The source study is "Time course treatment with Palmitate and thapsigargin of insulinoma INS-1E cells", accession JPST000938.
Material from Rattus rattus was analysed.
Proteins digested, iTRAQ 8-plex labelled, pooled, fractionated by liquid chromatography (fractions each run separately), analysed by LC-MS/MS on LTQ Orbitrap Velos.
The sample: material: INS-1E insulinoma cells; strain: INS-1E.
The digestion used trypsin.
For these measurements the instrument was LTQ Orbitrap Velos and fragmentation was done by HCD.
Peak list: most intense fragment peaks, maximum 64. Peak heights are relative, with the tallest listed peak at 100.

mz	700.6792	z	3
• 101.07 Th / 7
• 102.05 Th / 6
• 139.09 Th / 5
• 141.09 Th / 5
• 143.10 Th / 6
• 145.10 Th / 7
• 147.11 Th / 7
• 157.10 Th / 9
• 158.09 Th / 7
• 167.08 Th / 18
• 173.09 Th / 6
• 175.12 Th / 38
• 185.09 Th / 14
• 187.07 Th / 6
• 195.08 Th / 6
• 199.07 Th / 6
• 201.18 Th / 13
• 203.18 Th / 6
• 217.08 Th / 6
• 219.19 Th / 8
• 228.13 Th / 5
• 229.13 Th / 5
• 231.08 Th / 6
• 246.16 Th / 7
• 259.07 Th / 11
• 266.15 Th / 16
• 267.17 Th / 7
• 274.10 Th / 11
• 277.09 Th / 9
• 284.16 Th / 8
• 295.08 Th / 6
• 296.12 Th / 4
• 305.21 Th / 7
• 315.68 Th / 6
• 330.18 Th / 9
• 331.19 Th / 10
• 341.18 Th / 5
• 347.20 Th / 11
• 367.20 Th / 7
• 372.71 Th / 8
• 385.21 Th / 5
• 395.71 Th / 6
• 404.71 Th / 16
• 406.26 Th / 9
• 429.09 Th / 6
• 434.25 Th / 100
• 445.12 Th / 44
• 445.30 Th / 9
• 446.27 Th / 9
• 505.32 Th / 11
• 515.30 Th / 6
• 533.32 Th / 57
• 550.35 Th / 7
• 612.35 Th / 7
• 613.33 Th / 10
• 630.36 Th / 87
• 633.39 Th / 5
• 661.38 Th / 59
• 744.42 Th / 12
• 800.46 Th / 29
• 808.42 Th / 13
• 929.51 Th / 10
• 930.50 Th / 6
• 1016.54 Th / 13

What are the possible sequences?
[iTRAQ8plex]-EVQM[Oxidation]M[Oxidation]ESEGLPSVTAR (prob. 99%)

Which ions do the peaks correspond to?
- 175.12: y_1
- 246.16: y_2
- 347.20: y_3
- 446.27: y_4
- 630.36: y_6
- 315.68: y_6²⁺
- 800.46: y_8
- 929.51: y_9
- 1016.54: y_10
- 434.25: b_1
- 533.32: b_2
- 661.38: b_3
- 808.42: b_4
- 158.09: y_1-NH3
- 229.13: y_2-NH3
- 330.18: y_3-NH3
- 612.35: y_6-H2O
- 613.33: y_6-NH3
- 515.30: b_2-H2O
- 744.42: b_4-CH4SO
- 406.26: a_1
- 505.32: a_2
- 633.39: a_3
- 157.10: PS-CO internal
- 167.08: PS-H2O internal
- 173.09: TA internal
- 185.09: PS internal
- 187.07: EG internal
- 199.07: ES-H2O internal
- 217.08: ES internal
- 228.13: VQ internal
- 259.07: M[Oxidation]E-H2O internal
- 266.15: PSV-H2O internal
- 274.10: SEG internal
- 277.09: M[Oxidation]E internal
- 284.16: PSV internal
- 295.08: M[Oxidation]M[Oxidation] internal
- 385.21: PSVT internal
- 101.07: immonium Q
- 102.05: immonium E
- 305.21: tag ion

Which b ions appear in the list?
b1, b2, b3 and b4.

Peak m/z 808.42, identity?
At m/z 808.42: b_4, corresponding to the first 4 residues (EVQM), charge 1+.

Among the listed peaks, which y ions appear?
y1, y2, y3, y4, y6, y8, y9 and y10.